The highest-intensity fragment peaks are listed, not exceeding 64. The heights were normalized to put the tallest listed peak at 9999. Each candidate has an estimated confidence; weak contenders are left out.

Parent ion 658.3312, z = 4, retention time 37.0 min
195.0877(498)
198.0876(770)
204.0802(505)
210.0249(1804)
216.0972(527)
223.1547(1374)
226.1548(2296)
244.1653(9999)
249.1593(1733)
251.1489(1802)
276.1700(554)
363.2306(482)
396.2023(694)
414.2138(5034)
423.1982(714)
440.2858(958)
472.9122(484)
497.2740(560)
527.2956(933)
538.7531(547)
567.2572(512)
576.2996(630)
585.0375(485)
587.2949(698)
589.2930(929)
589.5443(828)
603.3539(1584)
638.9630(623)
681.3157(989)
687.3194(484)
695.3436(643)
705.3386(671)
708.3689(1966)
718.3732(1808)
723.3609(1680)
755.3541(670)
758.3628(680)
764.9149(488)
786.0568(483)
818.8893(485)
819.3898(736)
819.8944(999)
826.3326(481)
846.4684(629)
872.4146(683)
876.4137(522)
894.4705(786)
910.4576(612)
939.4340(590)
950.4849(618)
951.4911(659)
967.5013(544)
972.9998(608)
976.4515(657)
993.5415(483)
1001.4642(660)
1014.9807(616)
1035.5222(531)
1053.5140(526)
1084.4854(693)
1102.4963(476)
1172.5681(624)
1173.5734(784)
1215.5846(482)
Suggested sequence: YLHIC(cam)ANETIHGVEFKDYPVPK (confidence 99%)
Theoretical neutral mass: 2629.2999 Da | Error: -1.6 ppm | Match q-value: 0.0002 | Order not fixed by the main ion series: Y1-L2, H11-G12, V13-E14, P19-V20, P21-K22
Interpreted peaks:
244.1653: y2
414.2138: b3
226.1548: y2-H2O
708.3689: y12^2
718.3732: y6
251.1489: int. LH
249.1593: a2
603.3539: y5
223.1547: int. LH-CO
819.8944: b14^2+i
440.2858: y4
527.2956: b4
589.2930: y20^4
589.5443: y20^4+i
819.3898: b14^2
423.1982: int. HGVE
396.2023: b3-H2O
1084.4854: b9-H2O
872.4146: b7
758.3628: b6
705.3386: b12^2
1001.4642: b8
846.4684: y7
497.2740: y8^2
276.1700: int. FK
195.0877: int. HG
764.9149: y13^2
687.3194: b5
993.5415: y8
1215.5846: b10
1102.4963: b9

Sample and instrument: Material from Arabidopsis thaliana was analysed. Experimental condition: strain: Col-0; material: seedlings; time: 2 weeks old. Peptides were generated by digestion with trypsin. Instrument: Q Exactive, HCD.